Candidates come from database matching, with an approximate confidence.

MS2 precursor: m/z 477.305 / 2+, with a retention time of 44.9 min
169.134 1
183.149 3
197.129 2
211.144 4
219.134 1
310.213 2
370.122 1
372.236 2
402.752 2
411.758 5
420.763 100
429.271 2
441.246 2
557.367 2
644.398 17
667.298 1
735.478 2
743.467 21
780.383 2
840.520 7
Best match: IPVSKPLSL
Assignment confidence: firm
Runners-up: none found
Elemental formula: C45H80N10O12 | Backbone bonds with an ion: 7 of 8 | Protein's organism: Homo sapiens | Neutral mass: 952.595 Da
Matched peaks: {"y8++": 420.763, "y7": 743.467, "y6": 644.398, "y8": 840.520, "b8++": 411.758, "b2": 211.144, "a2": 183.149, "b3": 310.213, "y5": 557.367, "y4": 429.271, "y7++": 372.236, "int PV": 197.129, "b7": 735.478, "b8-H2O++": 402.752, "int PV-CO": 169.134, "y2": 219.134}

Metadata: The sample material stems from Homo sapiens. Experimental condition: material: CD34-enriched hematopoietic progenitor cells from mobilized blood; clinical group: benign (no hematological malignancy); extract: HLA class I peptides (W6/32 immunoaffinity); method: nano-LC-MS/MS, Orbitrap Fusion Lumos, CID, positive. Take into account that no protease digestion was applied to these peptides. How were the ions fragmented? By CID.